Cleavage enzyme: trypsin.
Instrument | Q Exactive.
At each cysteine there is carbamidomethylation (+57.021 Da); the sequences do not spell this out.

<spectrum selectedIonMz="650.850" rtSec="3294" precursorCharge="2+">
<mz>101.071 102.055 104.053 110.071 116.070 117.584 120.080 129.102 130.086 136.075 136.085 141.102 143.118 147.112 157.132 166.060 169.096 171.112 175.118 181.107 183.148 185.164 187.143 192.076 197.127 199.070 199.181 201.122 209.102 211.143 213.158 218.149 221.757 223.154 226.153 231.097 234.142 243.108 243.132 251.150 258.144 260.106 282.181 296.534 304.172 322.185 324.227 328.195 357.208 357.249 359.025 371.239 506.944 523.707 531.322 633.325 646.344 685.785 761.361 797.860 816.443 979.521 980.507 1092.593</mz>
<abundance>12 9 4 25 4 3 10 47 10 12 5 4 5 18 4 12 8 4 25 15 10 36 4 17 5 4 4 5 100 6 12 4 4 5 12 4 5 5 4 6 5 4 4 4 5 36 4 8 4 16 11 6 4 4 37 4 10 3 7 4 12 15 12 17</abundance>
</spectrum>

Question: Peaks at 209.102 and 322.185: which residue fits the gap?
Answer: The separation is 113.083, consistent with leucine or isoleucine (L/I) at residue mass 113.084.

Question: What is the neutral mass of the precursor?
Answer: Take the m/z, subtract 1.00728, multiply what remains by 2, and you get 1299.685 Da.

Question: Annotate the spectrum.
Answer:
- b(2), 209.102
- y(5), 531.322
- b(3), 322.185
- immonium H, 110.071
- y(1), 175.118
- y(10), 1092.593
- y(9), 979.521
- a(2), 181.107
- y(8), 816.443
- immonium Y, 136.075
- y(6), 646.344
- y(3)-NH3, 328.195
- internal HL, 251.150
- b(3)-H2O, 304.172
- internal GL-CO, 143.118
- internal HL-CO, 223.154
- internal SVGL, 357.208
- internal GL, 171.112

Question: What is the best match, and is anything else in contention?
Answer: AHLYGLN(deam)SVGLR, probability 0.99

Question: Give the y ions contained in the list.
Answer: y1, y5, y6, y8, y9 and y10.

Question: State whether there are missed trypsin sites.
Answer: Zero.

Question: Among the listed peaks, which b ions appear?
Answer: b2 and b3.